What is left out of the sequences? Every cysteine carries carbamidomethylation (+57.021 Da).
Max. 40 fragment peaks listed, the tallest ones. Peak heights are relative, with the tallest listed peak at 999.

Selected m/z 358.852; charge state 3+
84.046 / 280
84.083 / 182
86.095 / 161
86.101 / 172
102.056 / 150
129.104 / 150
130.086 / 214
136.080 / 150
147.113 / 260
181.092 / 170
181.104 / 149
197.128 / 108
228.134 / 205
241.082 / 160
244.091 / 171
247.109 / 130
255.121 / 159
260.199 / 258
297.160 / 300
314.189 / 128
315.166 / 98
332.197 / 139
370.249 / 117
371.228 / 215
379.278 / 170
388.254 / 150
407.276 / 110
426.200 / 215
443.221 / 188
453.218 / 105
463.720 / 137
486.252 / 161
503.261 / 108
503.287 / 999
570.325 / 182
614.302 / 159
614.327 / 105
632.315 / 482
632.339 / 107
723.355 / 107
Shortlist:
1) LGGSQEDQIK 0.99
PTMs: none | Molecular formula: C44H75N13O18 | Calculated mass: 1073.5353 Da | Share of listed intensity explained: 57% | Backbone bonds with an ion: 7 of 9 | From protein: Transaldolase (TALDO1, P37837) | Position in protein: 72-81 | Measured neutral mass: 1073.534 Da | Order taken from the database: L1-G3
Peak annotations: immonium L/I (86.095), immonium E (102.056), y1-18 (129.104), y1-17 (130.086), y1 (147.113), b3 (228.134), internal DQ (244.091), y2 (260.199), b4-18 (297.160), b4 (315.166), y3-17 (371.228), y3 (388.254), b5-17 (426.200), b5 (443.221), y4-17 (486.252), y4 (503.287), y5 (632.315)

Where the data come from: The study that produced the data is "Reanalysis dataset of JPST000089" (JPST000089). Material from Homo sapiens was analysed. Sample details: strain: TIG-120; material: dermal fibroblast cells. Enzymatic digestion was performed using trypsin. The instrument in this experiment was TripleTOF 5600.